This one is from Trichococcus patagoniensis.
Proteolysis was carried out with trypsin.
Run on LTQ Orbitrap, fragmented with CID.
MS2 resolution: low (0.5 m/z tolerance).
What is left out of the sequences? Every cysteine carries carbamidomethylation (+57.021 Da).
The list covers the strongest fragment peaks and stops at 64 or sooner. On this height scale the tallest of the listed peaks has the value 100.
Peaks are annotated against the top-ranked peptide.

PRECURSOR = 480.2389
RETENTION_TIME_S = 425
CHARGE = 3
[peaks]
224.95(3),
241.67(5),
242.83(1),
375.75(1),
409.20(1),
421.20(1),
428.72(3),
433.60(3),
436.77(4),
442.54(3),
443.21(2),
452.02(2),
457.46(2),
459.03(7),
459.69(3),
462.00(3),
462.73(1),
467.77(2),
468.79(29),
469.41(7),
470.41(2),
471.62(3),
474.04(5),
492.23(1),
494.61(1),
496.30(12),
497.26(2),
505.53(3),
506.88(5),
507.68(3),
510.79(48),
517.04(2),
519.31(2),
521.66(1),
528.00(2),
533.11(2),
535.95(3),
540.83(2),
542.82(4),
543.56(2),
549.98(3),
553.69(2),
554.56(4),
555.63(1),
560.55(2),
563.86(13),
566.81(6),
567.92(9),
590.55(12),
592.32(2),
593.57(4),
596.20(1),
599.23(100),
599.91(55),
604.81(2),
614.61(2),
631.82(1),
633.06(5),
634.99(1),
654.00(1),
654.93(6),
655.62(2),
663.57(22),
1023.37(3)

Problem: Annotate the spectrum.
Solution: 506.88 is y(8)++; 563.86 is y(9)++ +N; 599.23 is y(10)++ +A; 663.57 is y(11)++ +Q; 428.72 is b(8)++; 633.06 is b(11)++ +HRD; 590.55 is y(10)-H2O++

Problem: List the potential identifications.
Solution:
#1 IQANM[Oxidation]NPAHRDR	99%

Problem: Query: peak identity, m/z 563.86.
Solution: At m/z 563.86: y(9)++, corresponding to the last 9 residues (NMNPAHRDR), charge 2+.

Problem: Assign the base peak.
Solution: m/z 599.23 corresponds to y(10)++, i.e. the last 10 residues (ANMNPAHRDR), charge 2+.